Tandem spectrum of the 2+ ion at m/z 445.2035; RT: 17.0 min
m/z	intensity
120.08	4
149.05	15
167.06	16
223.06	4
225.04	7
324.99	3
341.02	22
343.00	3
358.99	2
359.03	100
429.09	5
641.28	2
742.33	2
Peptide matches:
* FTDEESR(+6) (0.80)
* none of these (0.20)
Measured neutral mass: 888.392 Da
Assignments: {"120.08": "F immonium", "641.28": "y5", "742.33": "y6"}

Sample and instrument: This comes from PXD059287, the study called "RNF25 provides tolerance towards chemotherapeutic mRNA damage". Biological source: Homo sapiens. Conditions of this sample: strain: HAP1; material: cells; dose: 5 µM; time: 4 hours; extract: diGly (ubiquitin remnant) peptide enrichment. The sample was digested using trypsin. Recorded with HCD fragmentation (instrument: Q Exactive Plus).